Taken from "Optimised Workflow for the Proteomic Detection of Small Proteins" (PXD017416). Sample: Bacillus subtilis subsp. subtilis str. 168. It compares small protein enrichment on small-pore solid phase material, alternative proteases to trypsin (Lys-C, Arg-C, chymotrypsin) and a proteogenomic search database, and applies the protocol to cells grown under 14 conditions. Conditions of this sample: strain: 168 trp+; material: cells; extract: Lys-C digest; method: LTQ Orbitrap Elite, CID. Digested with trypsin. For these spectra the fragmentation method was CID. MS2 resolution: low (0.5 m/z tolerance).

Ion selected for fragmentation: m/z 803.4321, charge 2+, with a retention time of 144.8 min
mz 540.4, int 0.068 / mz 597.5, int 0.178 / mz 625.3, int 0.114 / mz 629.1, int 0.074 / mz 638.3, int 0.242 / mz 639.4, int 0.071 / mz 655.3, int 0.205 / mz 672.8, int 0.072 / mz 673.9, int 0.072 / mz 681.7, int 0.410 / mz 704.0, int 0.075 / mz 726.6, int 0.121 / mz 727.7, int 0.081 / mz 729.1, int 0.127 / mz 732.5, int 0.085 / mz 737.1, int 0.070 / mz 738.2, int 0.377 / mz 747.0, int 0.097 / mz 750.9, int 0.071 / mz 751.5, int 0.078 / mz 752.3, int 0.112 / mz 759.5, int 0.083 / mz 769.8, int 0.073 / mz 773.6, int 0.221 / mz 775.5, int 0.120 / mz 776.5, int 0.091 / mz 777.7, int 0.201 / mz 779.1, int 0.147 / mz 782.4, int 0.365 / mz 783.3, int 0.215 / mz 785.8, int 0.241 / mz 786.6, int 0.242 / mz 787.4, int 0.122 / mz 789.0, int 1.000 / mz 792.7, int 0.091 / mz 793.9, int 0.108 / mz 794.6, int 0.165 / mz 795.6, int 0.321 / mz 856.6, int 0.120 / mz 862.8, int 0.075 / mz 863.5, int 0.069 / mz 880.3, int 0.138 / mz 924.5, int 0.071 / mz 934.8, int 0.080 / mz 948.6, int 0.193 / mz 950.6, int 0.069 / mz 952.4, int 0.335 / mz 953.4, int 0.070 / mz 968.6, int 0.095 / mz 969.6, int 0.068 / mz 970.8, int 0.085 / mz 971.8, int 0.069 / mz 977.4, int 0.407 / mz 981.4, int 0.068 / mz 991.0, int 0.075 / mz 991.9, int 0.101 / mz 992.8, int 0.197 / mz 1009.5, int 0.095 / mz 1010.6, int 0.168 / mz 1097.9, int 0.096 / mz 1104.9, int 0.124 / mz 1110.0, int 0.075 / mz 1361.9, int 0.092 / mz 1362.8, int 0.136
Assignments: 597.5: y6 | 638.3: b5 | 639.4: b5 iso1 | 681.7: b12++ | 726.6: y7 | 738.2: b13++ | 751.5: b6 | 794.6: p-H2O++ | 863.5: b7-NH3 | 880.3: b7 | 950.6: y9-H2O | 968.6: y9 | 969.6: y9 iso1 | 981.4: a8 | 1009.5: b8 | 1361.9: b12
Putative peptide: [+43.0058]-AMKTYLEEPAALIL - 0.35
Neutral mass: 1604.850 Da